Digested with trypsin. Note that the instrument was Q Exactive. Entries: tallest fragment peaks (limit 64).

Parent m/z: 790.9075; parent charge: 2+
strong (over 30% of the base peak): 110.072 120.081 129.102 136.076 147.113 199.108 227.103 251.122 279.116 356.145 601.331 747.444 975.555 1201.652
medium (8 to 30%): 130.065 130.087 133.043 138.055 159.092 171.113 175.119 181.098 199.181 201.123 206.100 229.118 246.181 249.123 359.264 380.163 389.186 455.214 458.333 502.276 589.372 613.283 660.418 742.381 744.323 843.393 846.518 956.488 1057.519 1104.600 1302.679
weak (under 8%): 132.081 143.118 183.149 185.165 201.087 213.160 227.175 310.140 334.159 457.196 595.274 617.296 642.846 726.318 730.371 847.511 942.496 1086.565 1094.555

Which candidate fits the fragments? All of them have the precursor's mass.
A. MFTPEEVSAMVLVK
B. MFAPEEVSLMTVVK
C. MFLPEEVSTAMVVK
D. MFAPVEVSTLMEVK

A, peptide MFTPEEVSAMVLVK. Match counts for b and y ions: 14 for A, 4 for B, 4 for C and 4 for D.

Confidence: secure
Explained peaks: 120.08 [imm. F] | 129.10 [y1-H2O+] | 130.09 [y1-NH3+] | 147.11 [y1+] | 171.11 [int(TP-CO)] | 181.10 [int(TP-H2O)] | 185.17 [int(VL-CO)] | 199.11 [int(TP)] | 201.12 [int(EV-CO)] | 213.16 [int(VL)] | 227.10 [int(PE)] | 229.12 [int(EV)] | 246.18 [y2+] | 249.12 [int(FT)] | 251.12 [a2+] | 279.12 [b2+] | 356.15 [int(PEE)] | 359.26 [y3+] | 380.16 [b3+] | 389.19 [int(VSAM)] | 455.21 [int(PEEV)] | 457.20 [int(TPEE)] | 458.33 [y4+] | 589.37 [y5+] | 601.33 [y11++] | 613.28 [int(PEEVSA)] | 642.85 [y12-H2O++] | 660.42 [y6+] | 747.44 [y7+] | 846.52 [y8+] | 975.56 [y9+] | 1104.60 [y10+] | 1201.65 [y11+]